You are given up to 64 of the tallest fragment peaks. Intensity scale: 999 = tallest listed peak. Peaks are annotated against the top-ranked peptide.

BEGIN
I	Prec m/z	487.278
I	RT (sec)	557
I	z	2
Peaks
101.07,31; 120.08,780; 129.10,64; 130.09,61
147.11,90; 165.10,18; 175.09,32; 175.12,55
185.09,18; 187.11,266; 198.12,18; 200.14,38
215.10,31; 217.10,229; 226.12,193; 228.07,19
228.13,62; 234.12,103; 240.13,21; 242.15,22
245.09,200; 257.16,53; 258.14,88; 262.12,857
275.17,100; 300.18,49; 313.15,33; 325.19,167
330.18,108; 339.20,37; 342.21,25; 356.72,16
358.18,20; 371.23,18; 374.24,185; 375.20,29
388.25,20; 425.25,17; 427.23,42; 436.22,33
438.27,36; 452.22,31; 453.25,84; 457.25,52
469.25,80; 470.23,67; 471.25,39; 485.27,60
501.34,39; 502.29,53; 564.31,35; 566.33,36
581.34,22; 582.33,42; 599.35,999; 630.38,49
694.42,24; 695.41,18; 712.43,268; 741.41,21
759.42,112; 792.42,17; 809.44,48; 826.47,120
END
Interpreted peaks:
mz,ion
147.11,y1 +K
275.17,y2 +Q
374.24,y3 +V
502.29,y4 +Q
599.35,y5 +P
300.18,y5^2
712.43,y6 +L
356.72,y6^2
826.47,y7 +N
262.12,b2 +FN
375.20,b3 +L
129.10,y1-H2O
130.09,y1-NH3
257.16,y2-H2O
258.14,y2-NH3
485.27,y4-NH3
582.33,y5-NH3
695.41,y6-NH3
245.09,b2-NH3
358.18,b3-NH3
234.12,a2
198.12,PQ-CO internal
200.14,NL-CO internal
226.12,PQ internal
228.13,NL internal
325.19,NLP internal
339.20,LPQ internal
438.27,LPQV internal
101.07,imm(Q)
120.08,imm(F)
Best candidate: FNLPQVQK, 99%
Molecular formula: C45H72N12O12 | Calculated mass: 972.5393 Da | Matched intensity: 73% | Residues whose order the peaks leave open: none

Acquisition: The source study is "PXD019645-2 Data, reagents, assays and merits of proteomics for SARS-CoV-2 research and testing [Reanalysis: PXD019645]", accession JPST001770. For digestion, trypsin was used. Instrument: Orbitrap Fusion Lumos.